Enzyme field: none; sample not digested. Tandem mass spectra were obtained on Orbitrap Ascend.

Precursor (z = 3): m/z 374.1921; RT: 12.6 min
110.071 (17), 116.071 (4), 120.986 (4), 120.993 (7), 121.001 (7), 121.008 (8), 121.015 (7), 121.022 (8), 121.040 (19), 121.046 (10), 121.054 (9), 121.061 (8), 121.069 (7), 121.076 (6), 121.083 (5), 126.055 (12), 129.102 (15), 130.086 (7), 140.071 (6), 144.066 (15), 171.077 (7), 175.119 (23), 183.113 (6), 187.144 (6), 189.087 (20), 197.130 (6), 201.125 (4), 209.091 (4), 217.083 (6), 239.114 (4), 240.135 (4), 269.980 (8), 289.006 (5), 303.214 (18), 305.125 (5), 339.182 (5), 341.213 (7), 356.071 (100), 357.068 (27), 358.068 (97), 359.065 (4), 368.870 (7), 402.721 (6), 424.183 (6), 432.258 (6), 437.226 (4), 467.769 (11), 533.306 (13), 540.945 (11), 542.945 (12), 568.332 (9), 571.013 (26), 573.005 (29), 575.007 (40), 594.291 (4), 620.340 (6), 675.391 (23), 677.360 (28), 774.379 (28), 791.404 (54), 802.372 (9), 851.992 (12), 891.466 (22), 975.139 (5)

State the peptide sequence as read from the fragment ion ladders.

The precursor at m/z 374.1921, charge 3+, has a neutral mass of 1119.554 Da.

y-ion series, C-terminus onward, starting at 19.018 (water plus a proton):
y1 175.119: +156.101 = R
y2 303.214: +128.095 = K
y3 432.258: +129.044 = E
y4 533.306: +101.048 = T
y5 620.340: +87.034 = S
y6 677.360: +57.020 = G
y7 791.404: +114.044 = N
Whole peptide (MH+) minus the last y ion: 329.16 = a gap that this step does not resolve

So far the sequence reads {329.16}NGSTEKR, with masses in place of the unread parts.

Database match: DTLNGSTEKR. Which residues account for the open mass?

- DTL: calculated 329.159, observed 329.16
Total: 1119.552 Da calculated, 1119.554 Da from the precursor.

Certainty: firm
Explained peaks: 175.119 is y1, 189.087 is a2, 217.083 is b2, 303.214 is y2, 339.182 is y6(2+), 432.258 is y3, 533.306 is y4, 620.340 is y5, 677.360 is y6, 774.379 is y7-17, 791.404 is y7